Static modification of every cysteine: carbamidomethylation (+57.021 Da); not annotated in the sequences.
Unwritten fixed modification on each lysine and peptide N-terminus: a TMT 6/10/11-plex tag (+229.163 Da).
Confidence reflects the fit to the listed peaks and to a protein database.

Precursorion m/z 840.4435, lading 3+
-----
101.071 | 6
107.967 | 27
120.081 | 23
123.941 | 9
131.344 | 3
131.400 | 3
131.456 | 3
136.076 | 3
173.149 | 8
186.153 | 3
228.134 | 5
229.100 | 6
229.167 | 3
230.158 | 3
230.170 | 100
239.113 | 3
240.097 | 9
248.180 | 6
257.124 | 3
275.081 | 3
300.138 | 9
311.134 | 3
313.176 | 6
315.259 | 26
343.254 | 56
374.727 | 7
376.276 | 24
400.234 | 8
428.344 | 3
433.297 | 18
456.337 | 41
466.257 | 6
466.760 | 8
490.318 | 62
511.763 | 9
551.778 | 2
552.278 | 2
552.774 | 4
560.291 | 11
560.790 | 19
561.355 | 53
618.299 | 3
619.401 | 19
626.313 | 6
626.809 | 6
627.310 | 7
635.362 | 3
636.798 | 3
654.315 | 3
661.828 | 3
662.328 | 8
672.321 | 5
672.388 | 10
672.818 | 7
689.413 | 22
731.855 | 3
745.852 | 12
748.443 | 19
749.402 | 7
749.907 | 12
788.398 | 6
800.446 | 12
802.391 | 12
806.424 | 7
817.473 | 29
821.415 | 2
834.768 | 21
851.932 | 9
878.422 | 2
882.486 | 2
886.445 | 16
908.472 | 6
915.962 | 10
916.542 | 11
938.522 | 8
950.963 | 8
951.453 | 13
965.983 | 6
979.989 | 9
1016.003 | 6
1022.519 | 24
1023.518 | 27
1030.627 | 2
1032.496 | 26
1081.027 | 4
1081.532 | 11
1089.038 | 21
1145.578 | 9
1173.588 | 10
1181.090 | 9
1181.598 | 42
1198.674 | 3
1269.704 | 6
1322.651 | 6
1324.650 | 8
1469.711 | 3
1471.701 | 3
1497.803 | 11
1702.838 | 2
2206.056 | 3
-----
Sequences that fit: unknown

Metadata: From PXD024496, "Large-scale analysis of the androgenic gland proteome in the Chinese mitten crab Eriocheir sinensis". The biological source of the sample is Eriocheir sinensis. Proteome profiling of the androgenic gland of the Chinese mitten crab, part of a genome project that combined multiple omics to study sexual development. Androgenic gland samples from three crabs were analysed with no experimental groups. Sample conditions: material: androgenic gland. Cleavage enzyme: trypsin. Fragmentation was carried out by HCD, with Q Exactive HF as the instrument.